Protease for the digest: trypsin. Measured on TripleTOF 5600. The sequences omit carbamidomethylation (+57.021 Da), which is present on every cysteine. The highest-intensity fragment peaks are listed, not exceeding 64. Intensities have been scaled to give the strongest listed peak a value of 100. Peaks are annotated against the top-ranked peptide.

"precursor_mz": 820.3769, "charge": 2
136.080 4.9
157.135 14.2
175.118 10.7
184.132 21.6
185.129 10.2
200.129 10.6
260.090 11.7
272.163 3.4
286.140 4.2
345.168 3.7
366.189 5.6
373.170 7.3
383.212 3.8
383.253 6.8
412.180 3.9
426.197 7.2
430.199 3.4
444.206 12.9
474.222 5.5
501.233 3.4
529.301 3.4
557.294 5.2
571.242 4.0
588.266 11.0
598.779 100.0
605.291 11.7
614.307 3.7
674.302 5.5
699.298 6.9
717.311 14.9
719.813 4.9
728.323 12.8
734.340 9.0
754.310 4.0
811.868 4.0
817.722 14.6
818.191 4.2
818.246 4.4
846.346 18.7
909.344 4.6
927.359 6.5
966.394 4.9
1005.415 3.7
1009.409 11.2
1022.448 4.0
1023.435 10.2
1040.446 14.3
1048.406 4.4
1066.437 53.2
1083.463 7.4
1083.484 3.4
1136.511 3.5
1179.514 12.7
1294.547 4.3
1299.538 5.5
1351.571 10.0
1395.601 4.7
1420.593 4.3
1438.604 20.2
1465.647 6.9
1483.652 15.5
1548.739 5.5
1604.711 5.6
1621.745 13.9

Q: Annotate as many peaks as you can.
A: y1+ (175.118) | y4+ (605.291) | y5+ (734.340) | y8+ (1083.463) | y9++ (598.779) | y12++ (728.323) | b2+ (185.129) | b3+ (272.163) | b5+ (444.206) | b6+ (557.294) | b7+ (614.307) | b13+ (1465.647) | y3-NH3+ (474.222) | y4-NH3+ (588.266) | y5-NH3+ (717.311) | y6-NH3+ (846.346) | y7-NH3+ (1009.409) | y8-NH3+ (1066.437) | y9-NH3+ (1179.514) | y10-NH3+ (1294.547) | y11-NH3+ (1351.571) | y12-NH3+ (1438.604) | y12-NH3++ (719.813) | b5-H2O+ (426.197) | a2+ (157.135) | a6+ (529.301) | parent-NH3++ (811.868) | internal-SGD (260.090) | internal-GDL (286.140) | internal-LSGD (373.170)

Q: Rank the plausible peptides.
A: ALSGDLGYEENCRR [secure]

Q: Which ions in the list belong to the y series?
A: y1, y4, y5, y8, y9 and y12.